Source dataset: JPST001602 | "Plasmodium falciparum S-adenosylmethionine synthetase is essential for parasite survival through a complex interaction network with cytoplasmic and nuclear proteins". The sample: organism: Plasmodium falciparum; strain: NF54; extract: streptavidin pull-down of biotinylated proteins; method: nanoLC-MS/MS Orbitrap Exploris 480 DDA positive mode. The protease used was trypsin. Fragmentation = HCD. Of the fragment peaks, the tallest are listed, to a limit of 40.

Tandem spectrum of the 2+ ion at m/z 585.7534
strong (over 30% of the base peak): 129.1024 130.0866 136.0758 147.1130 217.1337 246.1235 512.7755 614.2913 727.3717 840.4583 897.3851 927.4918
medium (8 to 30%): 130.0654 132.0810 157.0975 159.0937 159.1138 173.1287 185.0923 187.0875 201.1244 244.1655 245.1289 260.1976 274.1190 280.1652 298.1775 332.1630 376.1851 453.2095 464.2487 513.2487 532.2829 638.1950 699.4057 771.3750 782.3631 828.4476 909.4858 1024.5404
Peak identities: 147.1130 -> y1 +K | 260.1976 -> y2 +I | 782.3631 -> y6 | 897.3851 -> y7 +D | 274.1190 -> b2 +SW | 129.1024 -> y1-H2O | 130.0866 -> y1-NH3 | 246.1235 -> a2 | 136.0758 -> imm(Y) | 159.0937 -> imm(W)
Candidate: SWDDEYDIK, very high
PTMs: none; Monoisotopic mass: 1169.4877 Da; Explained intensity: 32%; Backbone bonds with an ion: 4 of 8; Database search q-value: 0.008; Measured neutral mass: 1169.492 Da; Residues the ladder does not order: S1-W2, D4-D7